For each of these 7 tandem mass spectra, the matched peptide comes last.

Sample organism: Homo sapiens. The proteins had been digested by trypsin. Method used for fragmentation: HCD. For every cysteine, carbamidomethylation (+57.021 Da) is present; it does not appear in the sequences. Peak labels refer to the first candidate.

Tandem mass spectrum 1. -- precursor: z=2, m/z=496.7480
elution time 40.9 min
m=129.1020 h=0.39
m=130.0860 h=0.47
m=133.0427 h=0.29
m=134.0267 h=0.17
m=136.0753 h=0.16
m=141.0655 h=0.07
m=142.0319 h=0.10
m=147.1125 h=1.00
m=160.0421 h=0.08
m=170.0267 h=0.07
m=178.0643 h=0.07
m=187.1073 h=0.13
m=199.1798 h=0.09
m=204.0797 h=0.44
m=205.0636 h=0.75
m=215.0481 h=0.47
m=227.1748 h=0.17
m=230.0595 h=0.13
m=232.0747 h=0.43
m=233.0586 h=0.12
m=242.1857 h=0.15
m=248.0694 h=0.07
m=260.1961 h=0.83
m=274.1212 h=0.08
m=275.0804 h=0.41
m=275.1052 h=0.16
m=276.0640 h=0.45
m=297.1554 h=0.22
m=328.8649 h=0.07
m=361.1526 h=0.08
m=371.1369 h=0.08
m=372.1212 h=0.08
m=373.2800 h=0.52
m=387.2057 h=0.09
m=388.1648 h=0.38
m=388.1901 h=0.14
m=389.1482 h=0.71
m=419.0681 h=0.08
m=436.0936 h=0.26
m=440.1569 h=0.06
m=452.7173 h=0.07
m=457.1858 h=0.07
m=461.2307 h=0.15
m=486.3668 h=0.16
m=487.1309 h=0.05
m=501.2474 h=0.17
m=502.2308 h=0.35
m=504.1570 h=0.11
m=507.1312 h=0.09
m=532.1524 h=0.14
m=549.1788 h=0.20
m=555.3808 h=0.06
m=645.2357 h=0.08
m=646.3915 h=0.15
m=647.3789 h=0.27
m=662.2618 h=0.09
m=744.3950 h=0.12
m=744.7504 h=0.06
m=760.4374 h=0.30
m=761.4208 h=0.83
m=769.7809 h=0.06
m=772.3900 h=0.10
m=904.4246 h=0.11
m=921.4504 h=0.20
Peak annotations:
129.10 → y1-H2O
130.09 → y1-NH3
133.04 → C(cam) immonium
147.11 → y1
204.08 → a2
232.07 → b2
242.19 → y2-H2O
260.20 → y2
373.28 → y3
387.21 → int CLL
389.15 → int N[Deamidated]CL
436.09 → int CN[Deamidated]C
452.72 → y7-NH3++
461.23 → y7++
486.37 → y4
502.23 → int N[Deamidated]CLL
507.13 → b4
549.18 → int CN[Deamidated]CL
646.39 → y5
744.40 → y6-NH3
761.42 → y6
904.42 → y7-NH3
921.45 → y7
Shortlist:
1) ACN[Deamidated]CLLLK	0.99
Mods: deamidation on N3 | Elemental formula: C41H73N11O13S2 | Theoretical neutral mass: 991.4831 Da | Precursor neutral mass: 991.481 Da

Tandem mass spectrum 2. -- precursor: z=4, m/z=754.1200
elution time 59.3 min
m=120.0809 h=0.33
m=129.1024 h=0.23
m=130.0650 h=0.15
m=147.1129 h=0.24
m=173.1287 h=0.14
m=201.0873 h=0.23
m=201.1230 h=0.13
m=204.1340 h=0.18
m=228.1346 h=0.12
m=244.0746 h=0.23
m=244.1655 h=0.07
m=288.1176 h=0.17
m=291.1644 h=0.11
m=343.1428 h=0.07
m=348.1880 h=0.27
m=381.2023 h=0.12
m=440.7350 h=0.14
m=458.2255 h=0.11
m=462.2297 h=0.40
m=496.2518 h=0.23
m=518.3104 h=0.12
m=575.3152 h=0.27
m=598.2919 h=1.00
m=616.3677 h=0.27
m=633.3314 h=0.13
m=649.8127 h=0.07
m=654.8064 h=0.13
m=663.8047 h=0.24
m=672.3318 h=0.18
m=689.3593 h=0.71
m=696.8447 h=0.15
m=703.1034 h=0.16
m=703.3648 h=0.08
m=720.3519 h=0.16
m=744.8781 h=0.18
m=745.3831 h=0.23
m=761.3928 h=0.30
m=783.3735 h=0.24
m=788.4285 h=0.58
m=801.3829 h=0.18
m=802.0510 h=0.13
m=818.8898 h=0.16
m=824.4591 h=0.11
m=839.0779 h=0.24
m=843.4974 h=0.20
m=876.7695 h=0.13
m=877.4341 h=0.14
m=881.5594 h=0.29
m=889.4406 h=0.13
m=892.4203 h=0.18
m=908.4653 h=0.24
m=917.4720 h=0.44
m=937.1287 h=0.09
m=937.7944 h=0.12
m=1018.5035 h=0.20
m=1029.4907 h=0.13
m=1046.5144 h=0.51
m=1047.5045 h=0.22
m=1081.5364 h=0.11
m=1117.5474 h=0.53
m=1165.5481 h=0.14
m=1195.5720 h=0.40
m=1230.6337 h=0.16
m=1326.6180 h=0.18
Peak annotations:
120.08 → F immonium
129.10 → y1-H2O
147.11 → y1
201.09 → int AE
204.13 → y2
228.13 → int NL
288.12 → int TAD
291.16 → y3
348.19 → y4
381.20 → b7++
462.23 → y5
496.25 → b9-H2O++
518.31 → b5
575.32 → y6
598.29 → b11++
633.33 → b6
654.81 → b12-H2O++
663.80 → b12++
672.33 → y7-NH3
689.36 → y7
720.35 → b13++
761.39 → b7
783.37 → b15-H2O++
788.43 → y8
818.89 → b16-H2O++
892.42 → b17++
908.47 → b8
917.47 → y9
1029.49 → y10-NH3
1046.51 → y10
1117.55 → y11
1195.57 → b11
1230.63 → y12
1326.62 → b12
Shortlist:
1) PVAHIDQFTADMLGSAELAEEVNLNGSGK	0.99
Mods: none | Elemental formula: C129H205N35O46S | Theoretical neutral mass: 3012.4499 Da | Precursor neutral mass: 3012.451 Da

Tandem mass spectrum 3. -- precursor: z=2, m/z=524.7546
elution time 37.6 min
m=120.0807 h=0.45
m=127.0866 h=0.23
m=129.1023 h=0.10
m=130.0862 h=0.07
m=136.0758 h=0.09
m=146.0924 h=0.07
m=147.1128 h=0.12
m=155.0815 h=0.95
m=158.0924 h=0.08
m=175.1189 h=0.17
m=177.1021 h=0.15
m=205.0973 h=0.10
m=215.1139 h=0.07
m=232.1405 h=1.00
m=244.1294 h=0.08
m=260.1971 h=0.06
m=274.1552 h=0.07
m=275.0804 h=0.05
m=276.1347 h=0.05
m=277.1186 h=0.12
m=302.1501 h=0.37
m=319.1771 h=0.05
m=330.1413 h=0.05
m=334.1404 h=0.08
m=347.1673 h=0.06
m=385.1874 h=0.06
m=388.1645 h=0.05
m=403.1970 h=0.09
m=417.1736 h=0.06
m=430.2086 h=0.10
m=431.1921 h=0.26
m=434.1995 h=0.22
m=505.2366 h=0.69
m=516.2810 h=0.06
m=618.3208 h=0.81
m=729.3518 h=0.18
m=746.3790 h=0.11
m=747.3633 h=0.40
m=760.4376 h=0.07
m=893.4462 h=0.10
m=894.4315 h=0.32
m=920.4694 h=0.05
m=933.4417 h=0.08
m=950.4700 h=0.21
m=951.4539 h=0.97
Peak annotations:
120.08 → F immonium
127.09 → a2
155.08 → b2
158.09 → y1-NH3
175.12 → y1
177.10 → int GF-CO
205.10 → int GF
215.11 → y2-NH3
232.14 → y2
274.16 → a3
277.12 → int FQ[Deamidated]
302.15 → b3
330.14 → y3-NH3
334.14 → int GFQ[Deamidated]
347.17 → y3
403.20 → a4
417.17 → y4-NH3
431.19 → b4
434.20 → y4
505.24 → y5
618.32 → y6
729.35 → y7-H2O
747.36 → y7
894.43 → y8
933.44 → y9-H2O
951.45 → y9
Shortlist:
1) PGFQ[Deamidated]LASDGR	0.99
Mods: deamidation on Q4 | Elemental formula: C45H69N13O16 | Theoretical neutral mass: 1047.4985 Da | Precursor neutral mass: 1047.495 Da

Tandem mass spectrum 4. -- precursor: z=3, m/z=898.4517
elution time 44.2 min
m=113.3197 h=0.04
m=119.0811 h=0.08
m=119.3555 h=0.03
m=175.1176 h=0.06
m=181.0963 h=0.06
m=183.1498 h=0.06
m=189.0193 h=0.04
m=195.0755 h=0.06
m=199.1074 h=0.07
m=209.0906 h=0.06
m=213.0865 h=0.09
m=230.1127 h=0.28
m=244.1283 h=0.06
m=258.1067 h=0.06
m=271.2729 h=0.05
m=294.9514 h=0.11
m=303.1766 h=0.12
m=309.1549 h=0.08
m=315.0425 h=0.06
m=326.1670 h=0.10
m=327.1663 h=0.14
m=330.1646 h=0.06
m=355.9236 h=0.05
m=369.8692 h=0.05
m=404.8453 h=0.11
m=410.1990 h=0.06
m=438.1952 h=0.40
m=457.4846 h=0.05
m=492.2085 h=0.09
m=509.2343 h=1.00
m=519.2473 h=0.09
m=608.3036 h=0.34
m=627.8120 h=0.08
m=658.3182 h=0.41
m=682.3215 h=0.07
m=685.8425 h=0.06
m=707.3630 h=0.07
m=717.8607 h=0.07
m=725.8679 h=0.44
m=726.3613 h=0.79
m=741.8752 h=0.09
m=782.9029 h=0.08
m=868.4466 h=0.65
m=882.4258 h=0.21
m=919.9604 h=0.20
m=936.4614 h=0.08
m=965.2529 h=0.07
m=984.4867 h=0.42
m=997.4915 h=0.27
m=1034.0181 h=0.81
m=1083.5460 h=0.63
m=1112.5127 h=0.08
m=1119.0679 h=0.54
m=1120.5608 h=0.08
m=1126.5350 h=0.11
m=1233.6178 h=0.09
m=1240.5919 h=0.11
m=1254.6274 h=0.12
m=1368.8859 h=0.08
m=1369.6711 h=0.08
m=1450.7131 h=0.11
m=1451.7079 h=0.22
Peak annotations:
175.12 → y1
199.11 → a2
209.09 → b2-H2O
230.11 → int TQ
244.13 → int DK
258.11 → int EQ
303.18 → y2
309.15 → int PTQ-H2O
327.17 → int PTQ
438.20 → b4-H2O
509.23 → b5-H2O
608.30 → b6-H2O
627.81 → y10++
658.32 → y5
707.36 → b7-H2O
741.88 → y12++
782.90 → y13-NH3++
868.45 → y7
919.96 → y15++
984.49 → y16++
997.49 → y8
1034.02 → y17++
1083.55 → y18++
1119.07 → y19++
1126.54 → y9
1233.62 → y21++
1254.63 → y10
1369.67 → y11
Shortlist:
1) EPTQAVVEEQVLDKEEPLPEEQR with an M+1 precursor	0.90
Mods: none | Elemental formula: C115H186N30O44 | Theoretical neutral mass: 2691.3239 Da | Precursor neutral mass: 2692.333 Da (M+1 peak)

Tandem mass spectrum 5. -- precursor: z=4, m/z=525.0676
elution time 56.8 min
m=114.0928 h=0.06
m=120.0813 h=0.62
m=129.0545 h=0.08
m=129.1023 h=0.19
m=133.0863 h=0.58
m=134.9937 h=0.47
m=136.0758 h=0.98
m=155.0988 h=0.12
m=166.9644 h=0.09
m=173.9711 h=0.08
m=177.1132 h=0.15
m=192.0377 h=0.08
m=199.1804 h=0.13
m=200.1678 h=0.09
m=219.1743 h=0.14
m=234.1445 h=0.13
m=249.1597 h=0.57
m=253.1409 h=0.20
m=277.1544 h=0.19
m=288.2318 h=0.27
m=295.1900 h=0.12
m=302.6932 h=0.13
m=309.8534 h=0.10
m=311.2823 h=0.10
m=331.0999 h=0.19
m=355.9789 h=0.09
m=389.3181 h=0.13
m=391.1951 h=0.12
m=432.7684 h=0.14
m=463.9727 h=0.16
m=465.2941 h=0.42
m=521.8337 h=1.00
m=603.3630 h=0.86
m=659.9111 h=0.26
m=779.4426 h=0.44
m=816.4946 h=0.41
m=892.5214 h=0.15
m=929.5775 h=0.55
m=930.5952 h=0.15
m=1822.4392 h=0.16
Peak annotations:
120.08 → F immonium
129.10 → y1-H2O
136.08 → Y immonium
234.14 → y2
249.16 → int LY-CO
277.15 → int LY
391.20 → int NLY
465.29 → y8++
521.83 → y9++
603.36 → y10++
659.91 → y11++
779.44 → b6
816.49 → y7
892.52 → b7
929.58 → y8
Shortlist:
1) LKNLYFLYLIELRALSK	0.90
Mods: none | Elemental formula: C102H165N23O24 | Theoretical neutral mass: 2096.2398 Da | Precursor neutral mass: 2096.241 Da

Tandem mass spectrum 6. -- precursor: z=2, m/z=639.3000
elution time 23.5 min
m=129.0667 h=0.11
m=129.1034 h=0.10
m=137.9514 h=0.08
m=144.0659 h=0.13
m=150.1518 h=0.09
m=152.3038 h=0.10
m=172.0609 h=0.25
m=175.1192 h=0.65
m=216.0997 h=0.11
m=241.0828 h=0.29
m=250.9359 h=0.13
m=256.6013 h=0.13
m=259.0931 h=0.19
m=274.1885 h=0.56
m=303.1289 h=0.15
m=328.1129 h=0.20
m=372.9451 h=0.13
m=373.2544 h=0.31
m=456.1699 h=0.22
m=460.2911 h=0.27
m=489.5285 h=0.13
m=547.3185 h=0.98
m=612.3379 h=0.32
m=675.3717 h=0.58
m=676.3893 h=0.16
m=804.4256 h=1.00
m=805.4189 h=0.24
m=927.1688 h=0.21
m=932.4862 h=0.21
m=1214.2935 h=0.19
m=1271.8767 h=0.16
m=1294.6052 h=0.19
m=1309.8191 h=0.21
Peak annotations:
144.07 → a1
172.06 → b1
175.12 → y1
216.10 → int SQ
241.08 → b2-H2O
259.09 → b2
274.19 → y2
303.13 → int SSQ
328.11 → b3-H2O
373.25 → y3
456.17 → b4-H2O
460.29 → y4
547.32 → y5
675.37 → y6
804.43 → y7
932.49 → y8
Shortlist:
1) [Acetyl]-ESSQEQSSVVR	0.90
Mods: acetylation on the N-terminus | Elemental formula: C50H84N16O23 | Theoretical neutral mass: 1276.5895 Da | Precursor neutral mass: 1276.585 Da

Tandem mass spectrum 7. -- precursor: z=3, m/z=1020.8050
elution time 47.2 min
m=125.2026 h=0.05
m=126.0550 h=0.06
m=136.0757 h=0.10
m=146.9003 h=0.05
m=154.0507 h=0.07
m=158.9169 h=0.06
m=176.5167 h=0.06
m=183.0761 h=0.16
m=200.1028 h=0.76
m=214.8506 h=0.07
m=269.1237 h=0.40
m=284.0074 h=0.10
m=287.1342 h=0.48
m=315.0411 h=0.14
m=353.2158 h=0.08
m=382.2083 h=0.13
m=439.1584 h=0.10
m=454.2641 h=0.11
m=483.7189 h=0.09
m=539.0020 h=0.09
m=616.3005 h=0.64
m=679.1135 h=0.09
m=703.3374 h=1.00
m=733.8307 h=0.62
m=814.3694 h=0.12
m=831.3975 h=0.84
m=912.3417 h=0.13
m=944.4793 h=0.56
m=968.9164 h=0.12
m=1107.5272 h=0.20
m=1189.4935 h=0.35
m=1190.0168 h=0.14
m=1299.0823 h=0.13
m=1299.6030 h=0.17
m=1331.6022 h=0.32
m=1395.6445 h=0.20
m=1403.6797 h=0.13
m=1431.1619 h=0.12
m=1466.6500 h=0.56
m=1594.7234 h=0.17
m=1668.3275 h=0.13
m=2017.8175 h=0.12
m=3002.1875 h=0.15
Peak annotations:
136.08 → Y immonium
183.08 → b2-NH3
200.10 → b2
269.12 → b3-H2O
287.13 → b3
382.21 → b4-H2O
439.16 → int GDEH
616.30 → y5
703.34 → y6
733.83 → y12++
814.37 → y7-NH3
831.40 → y7
944.48 → y8
968.92 → b18-NH3++
1107.53 → y9
1189.49 → y20++
1431.16 → y25++
1466.65 → y12
1594.72 → b15
Shortlist:
1) AQSLGLLGDEHWATDPDM[Oxidation]YLQSPQSER	0.90
Mods: oxidation on M18 | Elemental formula: C131H198N36O47S | Theoretical neutral mass: 3059.3931 Da | Precursor neutral mass: 3059.393 Da